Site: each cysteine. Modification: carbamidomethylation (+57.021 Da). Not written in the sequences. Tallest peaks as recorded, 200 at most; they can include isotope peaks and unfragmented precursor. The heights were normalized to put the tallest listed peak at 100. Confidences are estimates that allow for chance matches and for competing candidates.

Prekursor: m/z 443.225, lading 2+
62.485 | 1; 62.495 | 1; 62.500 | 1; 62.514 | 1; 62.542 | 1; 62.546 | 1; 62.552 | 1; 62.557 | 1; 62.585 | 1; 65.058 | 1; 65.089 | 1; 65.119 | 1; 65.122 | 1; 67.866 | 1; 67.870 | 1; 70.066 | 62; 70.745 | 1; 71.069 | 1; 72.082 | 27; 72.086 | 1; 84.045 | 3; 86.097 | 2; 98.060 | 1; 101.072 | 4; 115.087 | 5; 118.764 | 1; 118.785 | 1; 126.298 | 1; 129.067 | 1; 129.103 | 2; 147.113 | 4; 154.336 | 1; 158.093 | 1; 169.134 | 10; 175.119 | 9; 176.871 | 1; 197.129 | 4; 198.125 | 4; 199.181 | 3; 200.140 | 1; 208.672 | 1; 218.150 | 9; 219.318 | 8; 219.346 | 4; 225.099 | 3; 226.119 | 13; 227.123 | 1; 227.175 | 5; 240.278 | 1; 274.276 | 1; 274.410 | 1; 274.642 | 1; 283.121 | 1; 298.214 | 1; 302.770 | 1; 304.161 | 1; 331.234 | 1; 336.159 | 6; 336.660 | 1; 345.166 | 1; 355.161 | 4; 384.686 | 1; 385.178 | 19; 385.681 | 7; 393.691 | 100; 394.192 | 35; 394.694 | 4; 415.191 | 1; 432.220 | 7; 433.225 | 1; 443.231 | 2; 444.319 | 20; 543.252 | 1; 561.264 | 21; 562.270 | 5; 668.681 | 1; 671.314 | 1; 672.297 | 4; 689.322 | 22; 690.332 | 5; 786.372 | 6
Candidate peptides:
1. VPQEQER (0.99)
Modifications: none; Intensity explained: 80%; Bonds covered: 6 of 6; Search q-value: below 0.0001
Fragment annotation:
mz,ion
175.119,y1
304.161,y2
432.220,y3
561.264,y4
689.322,y5
345.166,y5^2+
786.372,y6
393.691,y6^2+
197.129,b2
158.093,y1-NH3
415.191,y3-NH3
543.252,y4-H2O
671.314,y5-H2O
672.297,y5-NH3
336.159,y5-H2O^2+
384.686,y6-H2O^2+
385.178,y6-NH3^2+
169.134,a2
198.125,int(PQ-CO)
226.119,int(PQ)
355.161,int(PQE)
70.066,immonium P
72.082,immonium V
84.045,immonium E-H2O
101.072,immonium Q
71.069,immonium P isotope
227.123,int(PQ) isotope
336.660,y5-H2O^2+ isotope
385.681,y6-NH3^2+ isotope
394.192,y6^2+ isotope
394.694,y6^2+ 2nd isotope
433.225,y3 isotope
562.270,y4 isotope

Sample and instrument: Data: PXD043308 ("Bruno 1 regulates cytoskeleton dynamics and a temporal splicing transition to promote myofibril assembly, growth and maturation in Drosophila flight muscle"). The material is from Drosophila melanogaster. Digestion protease: trypsin. Instrument: Q Exactive HF (fragmentation by HCD).